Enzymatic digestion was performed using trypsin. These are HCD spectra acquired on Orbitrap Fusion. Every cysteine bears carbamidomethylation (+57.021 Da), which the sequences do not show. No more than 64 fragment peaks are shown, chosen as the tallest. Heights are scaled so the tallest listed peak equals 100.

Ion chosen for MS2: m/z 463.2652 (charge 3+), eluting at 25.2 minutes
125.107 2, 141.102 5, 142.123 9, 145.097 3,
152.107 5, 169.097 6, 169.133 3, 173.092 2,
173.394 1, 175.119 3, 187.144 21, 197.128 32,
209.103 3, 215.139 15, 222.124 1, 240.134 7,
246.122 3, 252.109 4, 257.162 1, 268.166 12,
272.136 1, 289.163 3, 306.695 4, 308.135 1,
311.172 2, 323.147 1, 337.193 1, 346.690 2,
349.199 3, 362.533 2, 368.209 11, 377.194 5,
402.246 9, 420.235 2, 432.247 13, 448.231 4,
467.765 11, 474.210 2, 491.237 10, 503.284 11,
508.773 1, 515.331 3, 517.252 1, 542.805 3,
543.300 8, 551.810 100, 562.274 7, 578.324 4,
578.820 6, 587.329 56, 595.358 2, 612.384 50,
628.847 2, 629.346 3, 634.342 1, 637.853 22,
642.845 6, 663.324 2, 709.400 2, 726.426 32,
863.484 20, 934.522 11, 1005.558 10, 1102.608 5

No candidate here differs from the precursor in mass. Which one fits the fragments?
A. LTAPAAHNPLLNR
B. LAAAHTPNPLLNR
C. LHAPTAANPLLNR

The answer is A, LTAPAAHNPLLNR. The b and y ion matches total 18 for A, 8 for B and 8 for C.

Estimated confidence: very high
Matched peaks: y1 175.119; y2 289.163; y3 402.246; y4 515.331; y5 612.384; y5++ 306.695; y6 726.426; y7 863.484; y7++ 432.247; y8 934.522; y8++ 467.765; y9 1005.558; y9++ 503.284; y10 1102.608; y10++ 551.810; y10+++ 368.209; y11++ 587.329; y12++ 637.853; b2 215.139; y2-NH3 272.136; y5-NH3 595.358; y6-NH3 709.400; y10-NH3++ 543.300; y11-NH3++ 578.820; y12-H2O++ 628.847; y12-NH3++ 629.346; b2-H2O 197.128; b3-H2O 268.166; a2 187.144; internal-AP-CO 141.102; internal-TA-CO 145.097; internal-AP 169.097; internal-TA 173.092; internal-AH 209.103; internal-APA 240.134; internal-HN 252.109; internal-APAA 311.172; internal-AHN 323.147; internal-PAAH 377.194; internal-PAAHN 491.237